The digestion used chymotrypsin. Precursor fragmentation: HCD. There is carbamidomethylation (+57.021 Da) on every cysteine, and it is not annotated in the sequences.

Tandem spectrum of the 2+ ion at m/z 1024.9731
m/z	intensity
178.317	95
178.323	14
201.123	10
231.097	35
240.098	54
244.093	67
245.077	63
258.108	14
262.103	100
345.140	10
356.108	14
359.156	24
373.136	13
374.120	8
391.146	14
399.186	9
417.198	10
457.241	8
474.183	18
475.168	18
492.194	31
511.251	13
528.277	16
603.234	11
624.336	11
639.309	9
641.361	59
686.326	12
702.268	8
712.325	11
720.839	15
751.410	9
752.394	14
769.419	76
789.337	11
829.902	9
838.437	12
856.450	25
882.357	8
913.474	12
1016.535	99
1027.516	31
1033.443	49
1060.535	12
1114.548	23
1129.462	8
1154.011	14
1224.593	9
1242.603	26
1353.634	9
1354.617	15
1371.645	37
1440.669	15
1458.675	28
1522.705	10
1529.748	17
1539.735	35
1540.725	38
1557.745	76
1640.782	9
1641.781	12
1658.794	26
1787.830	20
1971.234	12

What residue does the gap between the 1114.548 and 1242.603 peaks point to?
The distance between the peaks is 128.055, which fits the residue mass of glutamine (Q), 128.059.

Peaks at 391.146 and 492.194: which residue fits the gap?
The spacing of 101.048 matches threonine (T), whose residue mass is 101.048.

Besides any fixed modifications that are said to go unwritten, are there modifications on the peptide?
No.

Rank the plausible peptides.
KVDNALQSGNSQESVTEQD
Confidence: confident

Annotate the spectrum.
y2 = 262.103, y3 = 391.146, y4 = 492.194, b4 = 457.241, b5 = 528.277, b6 = 641.361, b7 = 769.419, b8 = 856.450, b9 = 913.474, b10 = 1027.516, b11 = 1114.548, b12 = 1242.603, b13 = 1371.645, b13++ = 686.326, b14 = 1458.675, b15 = 1557.745, b16 = 1658.794, b16++ = 829.902, b17 = 1787.830, y2-H2O = 244.093, y2-NH3 = 245.077, y3-H2O = 373.136, y3-NH3 = 374.120, y4-H2O = 474.183, y4-NH3 = 475.168, b5-NH3 = 511.251, b6-NH3 = 624.336, b7-H2O = 751.410, b7-NH3 = 752.394, b8-H2O = 838.437, b12-H2O = 1224.593, b13-H2O = 1353.634, b13-NH3 = 1354.617, b14-H2O = 1440.669, b14-H2O++ = 720.839, b15-H2O = 1539.735, b15-NH3 = 1540.725, b16-H2O = 1640.782, b16-NH3 = 1641.781, a15 = 1529.748, internal VT = 201.123, internal TE = 231.097, internal QE-H2O = 240.098, internal QE = 258.108, internal SQE = 345.140, internal TEQ = 359.156, internal ESVT = 417.198

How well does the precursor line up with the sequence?
Calculated m/z: 1024.9720; error: +1.1 ppm.

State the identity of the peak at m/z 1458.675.
Peak at m/z 1458.675, assigned b14: the first 14 residues (KVDNALQSGNSQES), charge 1+.

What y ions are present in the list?
y2, y3 and y4.